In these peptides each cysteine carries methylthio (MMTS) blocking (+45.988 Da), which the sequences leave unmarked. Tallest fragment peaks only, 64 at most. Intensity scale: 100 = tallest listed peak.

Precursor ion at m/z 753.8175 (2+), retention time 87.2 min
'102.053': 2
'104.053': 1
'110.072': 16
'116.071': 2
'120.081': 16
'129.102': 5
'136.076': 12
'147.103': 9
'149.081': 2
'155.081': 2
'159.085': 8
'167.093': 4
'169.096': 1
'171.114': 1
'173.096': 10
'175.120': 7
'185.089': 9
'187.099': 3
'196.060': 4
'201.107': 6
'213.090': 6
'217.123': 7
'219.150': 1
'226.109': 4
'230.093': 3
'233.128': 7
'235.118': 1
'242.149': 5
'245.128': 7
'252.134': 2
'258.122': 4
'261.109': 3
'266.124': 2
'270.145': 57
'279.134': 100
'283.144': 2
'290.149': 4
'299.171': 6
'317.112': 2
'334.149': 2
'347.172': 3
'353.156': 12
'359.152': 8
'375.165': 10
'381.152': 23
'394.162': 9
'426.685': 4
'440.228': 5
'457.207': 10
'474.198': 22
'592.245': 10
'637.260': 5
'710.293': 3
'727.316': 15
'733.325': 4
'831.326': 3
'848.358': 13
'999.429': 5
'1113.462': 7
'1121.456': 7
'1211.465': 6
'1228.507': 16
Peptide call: DAGHPNYPFNDPY
Reliability: 99%
Modified residues: none | Formula: C69H87N17O22 | Share of listed intensity explained: 53% | Cleavages seen: 6 of 12 | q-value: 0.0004 | Order not fixed by the main ion series: D1-H4, P5-N6, Y7-P8, P12-Y13
Peaks accounted for: 110.072 -> imm(H); 120.081 -> imm(F); 136.076 -> imm(Y); 235.118 -> int(HP); 245.128 -> int(PF); 266.124 -> int(AGH); 279.134 -> y2; 353.156 -> a4; 375.165 -> int(PNY); 381.152 -> b4; 394.162 -> y3; 426.685 -> b8++; 474.198 -> int(PFND); 592.245 -> b6; 637.260 -> y5-H2O; 733.325 -> int(PNYPFN); 999.429 -> b9; 1113.462 -> b10; 1211.465 -> b11-NH3; 1228.507 -> b11

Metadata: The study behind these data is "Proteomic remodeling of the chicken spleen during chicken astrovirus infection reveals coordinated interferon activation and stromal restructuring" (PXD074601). organism=Gallus gallus. Sample conditions: strain: specific-pathogen-free White Leghorn; material: spleen; time: 4 days post-infection. The protease used was trypsin. Tandem mass spectra were obtained on Q Exactive.